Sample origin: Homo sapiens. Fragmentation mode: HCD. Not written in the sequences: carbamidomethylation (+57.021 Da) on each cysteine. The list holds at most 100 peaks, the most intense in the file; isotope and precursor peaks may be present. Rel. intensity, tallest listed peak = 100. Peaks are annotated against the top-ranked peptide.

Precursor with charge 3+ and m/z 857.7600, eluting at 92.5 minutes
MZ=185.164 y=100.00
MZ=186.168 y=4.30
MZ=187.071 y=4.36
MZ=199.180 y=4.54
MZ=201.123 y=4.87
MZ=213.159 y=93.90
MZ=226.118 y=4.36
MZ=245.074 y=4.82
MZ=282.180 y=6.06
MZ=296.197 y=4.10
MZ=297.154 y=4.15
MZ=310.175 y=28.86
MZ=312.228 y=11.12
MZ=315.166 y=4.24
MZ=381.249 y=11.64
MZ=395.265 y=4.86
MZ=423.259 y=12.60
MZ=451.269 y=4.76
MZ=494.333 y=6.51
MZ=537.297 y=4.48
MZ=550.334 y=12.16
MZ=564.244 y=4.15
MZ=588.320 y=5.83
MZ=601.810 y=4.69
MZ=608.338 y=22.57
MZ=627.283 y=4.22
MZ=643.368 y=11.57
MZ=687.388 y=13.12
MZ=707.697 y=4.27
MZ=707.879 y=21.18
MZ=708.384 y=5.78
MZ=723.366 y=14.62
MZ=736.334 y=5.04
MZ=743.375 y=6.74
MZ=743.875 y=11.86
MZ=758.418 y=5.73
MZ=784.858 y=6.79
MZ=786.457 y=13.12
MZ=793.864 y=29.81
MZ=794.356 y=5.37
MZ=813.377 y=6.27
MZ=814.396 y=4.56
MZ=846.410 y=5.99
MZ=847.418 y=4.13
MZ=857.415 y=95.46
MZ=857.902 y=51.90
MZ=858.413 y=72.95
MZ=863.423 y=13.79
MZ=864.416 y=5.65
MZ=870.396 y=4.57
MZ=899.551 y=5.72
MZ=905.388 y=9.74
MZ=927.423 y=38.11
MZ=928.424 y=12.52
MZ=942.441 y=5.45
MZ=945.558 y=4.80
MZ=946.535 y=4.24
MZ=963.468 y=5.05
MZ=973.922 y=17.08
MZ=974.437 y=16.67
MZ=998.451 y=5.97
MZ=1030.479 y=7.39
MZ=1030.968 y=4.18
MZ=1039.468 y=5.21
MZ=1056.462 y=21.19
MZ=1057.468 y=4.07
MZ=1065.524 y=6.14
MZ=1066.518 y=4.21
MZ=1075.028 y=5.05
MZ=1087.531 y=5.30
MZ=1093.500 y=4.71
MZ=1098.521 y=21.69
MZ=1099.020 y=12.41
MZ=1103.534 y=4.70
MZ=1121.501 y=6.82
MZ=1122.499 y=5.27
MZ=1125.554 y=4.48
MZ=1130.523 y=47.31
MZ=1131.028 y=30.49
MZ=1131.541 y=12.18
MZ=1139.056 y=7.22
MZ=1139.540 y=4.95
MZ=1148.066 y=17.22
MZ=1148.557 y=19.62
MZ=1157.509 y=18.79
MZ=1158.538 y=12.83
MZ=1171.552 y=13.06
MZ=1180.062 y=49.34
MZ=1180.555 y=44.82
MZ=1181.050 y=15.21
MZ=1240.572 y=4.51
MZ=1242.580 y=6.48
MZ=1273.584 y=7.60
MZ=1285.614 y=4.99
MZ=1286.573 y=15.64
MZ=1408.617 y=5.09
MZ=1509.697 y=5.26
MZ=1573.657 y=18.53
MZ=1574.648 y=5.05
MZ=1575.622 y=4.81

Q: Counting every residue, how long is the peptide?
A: A total of 23 residues.

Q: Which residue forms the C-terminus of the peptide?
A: Lysine, K.

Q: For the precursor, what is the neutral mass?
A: 2570.258 Da. Working: subtract the proton mass 1.00728 from the m/z, then multiply by 3.

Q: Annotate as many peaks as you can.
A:
310.175	y2+
423.259	y3+
608.338	y5+
723.366	y6+
870.396	y7+
927.423	y8+
1056.462	y9+
1157.509	y10+
1286.573	y11+
1573.657	y14+
905.388	y16++
973.922	y17++
1030.479	y18++
1130.523	y20++
1180.062	y21++
213.159	b2+
312.228	b3+
899.551	b8+
550.334	b10++
643.368	b12++
707.879	b13++
758.418	b14++
1075.028	b20++
863.423	y8-CH4SO+
1408.617	y13-CH4SO+
1121.501	y20-H2O++
1148.066	y21-CH4SO++
1171.552	y21-NH3++
381.249	b4-H2O+
494.333	b5-H2O+
185.164	a2+
187.071	GE internal
201.123	SI internal
186.168	a2+ M+1
708.384	b13++ M+1
928.424	y8+ M+1
1057.468	y9+ M+1
1131.028	y20++ M+1
1180.555	y21++ M+1
1181.050	y21++ M+2
1574.648	y14+ M+1

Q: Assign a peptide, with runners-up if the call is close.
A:
  LVVSIIHHVTGEETEGM(+15.99)DGQIYK (99%)

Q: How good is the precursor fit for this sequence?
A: We calculate m/z 857.7635, so the error is -4.1 ppm.

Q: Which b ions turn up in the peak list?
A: b2, b3, b8, b10, b12, b13, b14 and b20.